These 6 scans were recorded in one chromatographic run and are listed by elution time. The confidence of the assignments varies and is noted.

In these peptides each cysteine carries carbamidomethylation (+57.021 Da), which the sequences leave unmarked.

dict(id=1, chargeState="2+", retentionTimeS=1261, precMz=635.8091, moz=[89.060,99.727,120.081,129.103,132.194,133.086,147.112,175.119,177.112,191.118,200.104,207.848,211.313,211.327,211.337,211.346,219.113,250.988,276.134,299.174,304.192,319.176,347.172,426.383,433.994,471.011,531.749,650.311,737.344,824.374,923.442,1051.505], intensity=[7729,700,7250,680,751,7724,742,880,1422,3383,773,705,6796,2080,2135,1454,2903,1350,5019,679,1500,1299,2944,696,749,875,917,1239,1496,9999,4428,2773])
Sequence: unassigned

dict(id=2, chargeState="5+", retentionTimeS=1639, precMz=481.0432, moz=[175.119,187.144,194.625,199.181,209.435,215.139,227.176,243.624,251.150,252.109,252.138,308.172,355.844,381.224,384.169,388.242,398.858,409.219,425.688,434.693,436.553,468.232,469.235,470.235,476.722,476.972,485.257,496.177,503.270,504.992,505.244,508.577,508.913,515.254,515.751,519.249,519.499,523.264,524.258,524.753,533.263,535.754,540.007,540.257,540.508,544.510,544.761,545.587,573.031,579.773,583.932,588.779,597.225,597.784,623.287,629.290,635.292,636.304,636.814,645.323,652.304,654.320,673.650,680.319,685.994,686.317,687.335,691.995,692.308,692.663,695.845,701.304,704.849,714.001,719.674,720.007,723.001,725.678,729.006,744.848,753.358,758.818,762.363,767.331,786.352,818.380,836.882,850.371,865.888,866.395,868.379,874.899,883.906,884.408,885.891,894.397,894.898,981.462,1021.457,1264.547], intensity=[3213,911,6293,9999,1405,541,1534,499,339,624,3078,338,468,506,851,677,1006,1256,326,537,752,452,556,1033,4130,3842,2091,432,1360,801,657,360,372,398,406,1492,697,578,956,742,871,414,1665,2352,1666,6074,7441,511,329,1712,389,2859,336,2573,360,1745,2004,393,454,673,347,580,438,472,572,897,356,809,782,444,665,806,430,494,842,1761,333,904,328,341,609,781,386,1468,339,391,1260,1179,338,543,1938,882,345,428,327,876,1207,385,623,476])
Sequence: no confident match

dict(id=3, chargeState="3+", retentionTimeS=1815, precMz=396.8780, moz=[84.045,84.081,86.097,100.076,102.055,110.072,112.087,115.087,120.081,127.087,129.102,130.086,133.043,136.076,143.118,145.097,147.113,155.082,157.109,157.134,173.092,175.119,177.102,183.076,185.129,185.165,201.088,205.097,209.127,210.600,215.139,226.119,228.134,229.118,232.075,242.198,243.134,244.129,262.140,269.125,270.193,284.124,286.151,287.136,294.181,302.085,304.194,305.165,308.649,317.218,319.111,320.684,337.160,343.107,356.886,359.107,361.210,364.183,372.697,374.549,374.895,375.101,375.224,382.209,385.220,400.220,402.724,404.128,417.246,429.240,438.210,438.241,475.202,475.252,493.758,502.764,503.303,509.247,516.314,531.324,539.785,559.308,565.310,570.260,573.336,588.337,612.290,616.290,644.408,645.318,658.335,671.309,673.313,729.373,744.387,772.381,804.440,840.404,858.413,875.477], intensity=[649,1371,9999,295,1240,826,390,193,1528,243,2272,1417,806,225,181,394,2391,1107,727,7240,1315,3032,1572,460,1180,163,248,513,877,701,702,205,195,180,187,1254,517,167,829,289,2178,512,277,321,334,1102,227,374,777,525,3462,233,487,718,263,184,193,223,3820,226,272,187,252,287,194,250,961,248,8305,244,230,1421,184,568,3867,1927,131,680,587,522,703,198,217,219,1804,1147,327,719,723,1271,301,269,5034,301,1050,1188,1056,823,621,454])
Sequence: not identified
Seems to contain ions of: AIEACLRLDK/3 at m/z 396.88, with y1 at 147.113; b2 at 185.129; y2 at 262.140; y3 at 375.224; y4 at 531.324; y5 at 644.408; y6 at 804.440; y7 at 875.477

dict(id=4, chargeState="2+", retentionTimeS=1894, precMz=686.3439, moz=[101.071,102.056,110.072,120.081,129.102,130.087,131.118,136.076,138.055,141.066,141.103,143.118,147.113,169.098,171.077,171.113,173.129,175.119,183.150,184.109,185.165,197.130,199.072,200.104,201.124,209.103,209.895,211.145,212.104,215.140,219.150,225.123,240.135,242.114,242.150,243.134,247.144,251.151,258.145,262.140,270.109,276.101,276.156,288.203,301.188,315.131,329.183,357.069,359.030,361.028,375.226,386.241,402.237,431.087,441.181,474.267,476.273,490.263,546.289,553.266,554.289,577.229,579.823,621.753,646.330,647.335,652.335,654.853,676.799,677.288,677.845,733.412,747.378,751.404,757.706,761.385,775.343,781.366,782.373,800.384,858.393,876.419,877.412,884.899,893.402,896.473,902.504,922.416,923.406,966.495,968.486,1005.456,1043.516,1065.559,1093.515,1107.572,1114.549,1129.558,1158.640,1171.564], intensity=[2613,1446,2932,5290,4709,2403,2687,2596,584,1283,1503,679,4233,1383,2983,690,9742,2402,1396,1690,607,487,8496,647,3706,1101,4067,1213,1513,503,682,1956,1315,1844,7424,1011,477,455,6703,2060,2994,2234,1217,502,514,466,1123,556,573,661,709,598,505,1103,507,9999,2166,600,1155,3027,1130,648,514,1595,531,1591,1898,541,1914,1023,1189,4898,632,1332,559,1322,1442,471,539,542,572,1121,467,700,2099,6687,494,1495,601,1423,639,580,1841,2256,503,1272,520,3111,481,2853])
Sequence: not identified

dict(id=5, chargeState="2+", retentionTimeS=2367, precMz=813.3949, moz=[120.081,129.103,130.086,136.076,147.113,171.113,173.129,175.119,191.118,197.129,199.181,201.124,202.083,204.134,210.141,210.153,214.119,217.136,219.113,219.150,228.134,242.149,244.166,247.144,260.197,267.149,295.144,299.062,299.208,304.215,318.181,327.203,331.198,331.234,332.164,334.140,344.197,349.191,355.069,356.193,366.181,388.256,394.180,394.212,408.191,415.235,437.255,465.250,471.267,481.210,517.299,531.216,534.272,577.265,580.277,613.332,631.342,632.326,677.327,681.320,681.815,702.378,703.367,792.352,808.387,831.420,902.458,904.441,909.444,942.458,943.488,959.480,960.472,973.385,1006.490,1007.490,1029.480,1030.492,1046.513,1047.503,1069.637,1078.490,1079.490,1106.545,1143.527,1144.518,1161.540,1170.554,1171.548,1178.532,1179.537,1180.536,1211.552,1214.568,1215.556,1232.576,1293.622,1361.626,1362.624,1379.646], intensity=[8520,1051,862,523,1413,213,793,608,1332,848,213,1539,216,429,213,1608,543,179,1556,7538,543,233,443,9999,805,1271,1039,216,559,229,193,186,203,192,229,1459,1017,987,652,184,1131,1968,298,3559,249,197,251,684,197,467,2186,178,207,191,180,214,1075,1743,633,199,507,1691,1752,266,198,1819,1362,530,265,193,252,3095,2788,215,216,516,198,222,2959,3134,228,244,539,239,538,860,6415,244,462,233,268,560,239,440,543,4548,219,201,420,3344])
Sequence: unassigned

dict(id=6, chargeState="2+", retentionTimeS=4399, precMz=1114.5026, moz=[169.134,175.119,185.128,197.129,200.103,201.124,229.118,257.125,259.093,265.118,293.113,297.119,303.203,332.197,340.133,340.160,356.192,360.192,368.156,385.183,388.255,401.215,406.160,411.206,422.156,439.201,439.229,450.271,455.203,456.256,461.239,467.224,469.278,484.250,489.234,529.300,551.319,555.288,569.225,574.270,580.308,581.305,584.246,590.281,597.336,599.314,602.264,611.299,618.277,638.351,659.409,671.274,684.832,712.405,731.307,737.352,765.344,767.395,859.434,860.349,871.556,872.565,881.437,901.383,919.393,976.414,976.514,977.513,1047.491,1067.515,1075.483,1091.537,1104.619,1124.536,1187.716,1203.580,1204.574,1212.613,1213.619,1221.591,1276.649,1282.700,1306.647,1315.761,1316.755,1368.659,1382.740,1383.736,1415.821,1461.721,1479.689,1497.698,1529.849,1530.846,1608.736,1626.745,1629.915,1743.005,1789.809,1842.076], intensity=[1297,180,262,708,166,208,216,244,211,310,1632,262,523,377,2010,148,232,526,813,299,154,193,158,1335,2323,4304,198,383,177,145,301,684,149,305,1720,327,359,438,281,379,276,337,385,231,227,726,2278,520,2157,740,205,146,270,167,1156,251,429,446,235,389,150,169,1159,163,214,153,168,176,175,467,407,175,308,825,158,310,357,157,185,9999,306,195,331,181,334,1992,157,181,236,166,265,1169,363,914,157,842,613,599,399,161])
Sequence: unassigned
Seems to contain ions of: QAGGAVLVDVEDTVVLATVVAAK/2 at m/z 1113.12, with b2 at 200.103; b3 at 257.125; b5 at 385.183; y4 at 388.255; b6 at 484.250; b7 at 597.336; y7 at 659.409; y9 at 871.556; y15 at 1529.849

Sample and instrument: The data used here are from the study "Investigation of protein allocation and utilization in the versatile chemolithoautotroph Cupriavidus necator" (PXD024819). organism=Cupriavidus necator H16. Recorded for this sample: strain: H16 (DSM 428); genome: GCA_000009285.2; material: whole cells; setting: chemostat steady state; medium: minimal medium, ammonium limitation (fructose carbon source); dilution rate: 0.25 per hour. Enzyme: trypsin. Mass spectrometer: Q Exactive HF. Fragmentation method: HCD.